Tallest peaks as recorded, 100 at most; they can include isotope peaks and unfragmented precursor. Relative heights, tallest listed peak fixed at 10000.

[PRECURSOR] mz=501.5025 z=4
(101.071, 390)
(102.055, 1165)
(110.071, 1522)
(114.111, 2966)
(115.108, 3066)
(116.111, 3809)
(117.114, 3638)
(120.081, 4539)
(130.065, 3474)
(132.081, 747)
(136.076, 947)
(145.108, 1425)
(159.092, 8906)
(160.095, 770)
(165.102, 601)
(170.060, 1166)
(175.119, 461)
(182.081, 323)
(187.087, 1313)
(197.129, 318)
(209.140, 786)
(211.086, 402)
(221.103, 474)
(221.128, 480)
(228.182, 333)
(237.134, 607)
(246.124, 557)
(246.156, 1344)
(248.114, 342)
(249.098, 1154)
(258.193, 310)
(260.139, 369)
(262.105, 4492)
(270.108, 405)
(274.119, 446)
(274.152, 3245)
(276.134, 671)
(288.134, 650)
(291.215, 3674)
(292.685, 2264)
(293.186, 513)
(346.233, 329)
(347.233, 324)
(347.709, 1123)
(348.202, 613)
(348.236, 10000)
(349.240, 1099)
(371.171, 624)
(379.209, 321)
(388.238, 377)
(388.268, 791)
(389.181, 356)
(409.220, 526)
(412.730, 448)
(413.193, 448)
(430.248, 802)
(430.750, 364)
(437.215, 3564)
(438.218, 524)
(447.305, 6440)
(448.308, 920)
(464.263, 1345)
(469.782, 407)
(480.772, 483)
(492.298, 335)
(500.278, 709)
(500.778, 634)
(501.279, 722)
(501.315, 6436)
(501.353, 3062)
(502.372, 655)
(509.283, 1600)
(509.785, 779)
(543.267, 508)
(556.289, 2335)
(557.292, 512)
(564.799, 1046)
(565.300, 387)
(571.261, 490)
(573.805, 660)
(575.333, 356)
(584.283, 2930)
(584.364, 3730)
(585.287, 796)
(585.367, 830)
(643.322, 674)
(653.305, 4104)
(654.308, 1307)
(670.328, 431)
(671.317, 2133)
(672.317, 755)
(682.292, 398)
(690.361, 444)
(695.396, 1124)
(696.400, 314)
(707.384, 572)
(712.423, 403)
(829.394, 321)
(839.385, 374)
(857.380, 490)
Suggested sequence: (+144.10)-EYFSWEGTFQHVGK(+144.10)
Confidence: 0.99
Mods: an iTRAQ 4-plex tag on the N-terminus and an iTRAQ 4-plex tag on K14
Chemical formula: C89[13C]6H131N21[15N]2O25
Theoretical neutral mass: 2001.9828 Da
Error: -1.0 ppm
Explained intensity: 71%
Cleavages seen: 13 of 13
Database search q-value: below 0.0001
Taxon: Mus musculus
Order taken from the database: none
Labelled peaks: y_1 (291.215), y_2 (348.236), y_3 (447.305), y_4 (584.364), y_4^2 (292.685), y_5 (712.423), y_6^2 (430.248), y_7^2 (480.772), y_8^2 (509.283), y_9^2 (573.805), b_1 (274.152), b_2 (437.215), b_3 (584.283), b_4 (671.317), y_5-NH3 (695.396), y_5-NH3^2 (348.202), y_9-H2O^2 (564.799), b_4-H2O (653.305), b_5-H2O (839.385), a_1 (246.156), a_2 (409.220), a_3 (556.289), a_4 (643.322), HV-CO internal (209.140), HV internal (237.134), SW-CO internal (246.124), SW internal (274.119), FQ internal (276.134), FQH internal (413.193), Imm-Q (101.071), Imm-E (102.055), Imm-H (110.071), Imm-F (120.081), Imm-Y (136.076), Imm-W (159.092), cleaved tag (145.108), tag reporter (114.111), tag reporter (115.108), tag reporter (116.111), tag reporter (117.114), Imm-W isotope (160.095), y_4^2 isotope (293.186), y_2 isotope (349.240), y_6^2 isotope (430.750), b_2 isotope (438.218), y_3 isotope (448.308), y_8^2 isotope (509.785), a_3 isotope (557.292), y_9-H2O^2 isotope (565.300), b_3 isotope (585.287), y_4 isotope (585.367), b_4-H2O isotope (654.308), b_4 isotope (672.317), y_5-NH3 isotope (696.400)

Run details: The sample was taken from Mus musculus. Conditions of this sample: material: sperm; itraq mix: Cmtm4 knockout and wild type. The proteins underwent trypsin digestion. The measurements were made on Q Exactive.